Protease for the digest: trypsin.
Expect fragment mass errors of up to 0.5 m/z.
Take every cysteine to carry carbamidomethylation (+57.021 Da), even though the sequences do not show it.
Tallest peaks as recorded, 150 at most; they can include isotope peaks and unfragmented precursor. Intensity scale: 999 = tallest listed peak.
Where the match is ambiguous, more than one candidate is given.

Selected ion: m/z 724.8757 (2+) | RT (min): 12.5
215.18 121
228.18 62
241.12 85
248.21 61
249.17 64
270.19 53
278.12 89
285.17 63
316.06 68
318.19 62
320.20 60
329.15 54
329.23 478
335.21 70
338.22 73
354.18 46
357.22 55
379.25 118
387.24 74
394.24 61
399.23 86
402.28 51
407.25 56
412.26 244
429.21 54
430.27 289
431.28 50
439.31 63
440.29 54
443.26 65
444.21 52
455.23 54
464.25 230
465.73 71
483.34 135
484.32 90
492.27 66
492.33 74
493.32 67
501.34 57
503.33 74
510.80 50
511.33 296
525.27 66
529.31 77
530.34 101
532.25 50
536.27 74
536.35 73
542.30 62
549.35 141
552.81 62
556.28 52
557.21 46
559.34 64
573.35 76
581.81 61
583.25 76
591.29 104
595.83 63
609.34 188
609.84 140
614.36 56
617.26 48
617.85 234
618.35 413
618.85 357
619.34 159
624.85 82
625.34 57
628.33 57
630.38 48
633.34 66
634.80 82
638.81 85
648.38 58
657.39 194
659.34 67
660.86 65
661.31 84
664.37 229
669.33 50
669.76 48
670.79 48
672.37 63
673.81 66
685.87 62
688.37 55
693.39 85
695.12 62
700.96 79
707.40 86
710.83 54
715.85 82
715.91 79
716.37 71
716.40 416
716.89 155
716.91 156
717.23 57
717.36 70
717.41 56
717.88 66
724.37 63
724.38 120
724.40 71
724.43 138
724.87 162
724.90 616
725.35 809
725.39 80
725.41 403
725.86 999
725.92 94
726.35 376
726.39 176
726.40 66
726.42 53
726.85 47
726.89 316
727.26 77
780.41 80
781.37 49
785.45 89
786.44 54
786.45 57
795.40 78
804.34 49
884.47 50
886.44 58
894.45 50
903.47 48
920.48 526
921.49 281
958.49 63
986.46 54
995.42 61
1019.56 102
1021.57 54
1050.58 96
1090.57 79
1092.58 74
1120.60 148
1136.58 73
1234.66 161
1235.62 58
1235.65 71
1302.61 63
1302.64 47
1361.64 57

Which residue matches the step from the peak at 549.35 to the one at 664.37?
For a gap of 115.02, the match is aspartate (D), with residue mass 115.03.

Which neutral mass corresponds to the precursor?
1447.737 Da; that is (m/z − 1.00728) times 2.

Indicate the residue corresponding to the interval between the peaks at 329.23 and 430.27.
The spacing of 101.04 matches threonine (T), whose residue mass is 101.05.

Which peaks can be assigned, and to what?
248.21 is y2 | 379.25 is y3 | 492.33 is y4 | 549.35 is y5 | 664.37 is y6 | 920.48 is y8 | 1019.56 is y9 | 1120.60 is y10 | 1234.66 is y11 | 617.85 is y11++ | 215.18 is b2 | 329.23 is b3 | 430.27 is b4 | 529.31 is b5 | 657.39 is b6 | 785.45 is b7 | 1302.61 is b12 | 903.47 is y8-NH3 | 412.26 is b4-H2O | 511.33 is b5-H2O | 402.28 is a4 | 501.34 is a5 | 715.85 is precursor-H2O++ | 431.28 is b4 iso1 | 786.44 is b7 iso1 | 921.49 is y8 iso1 | 1235.62 is y11 iso1

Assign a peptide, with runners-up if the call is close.
TLNTVQQDGIMTK
Conf.: 99%

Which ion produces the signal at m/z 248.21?
The peak at m/z 248.21 is y2: the last 2 residues (TK), charge 1+.

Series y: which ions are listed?
y2, y3, y4, y5, y6, y8, y9, y10 and y11.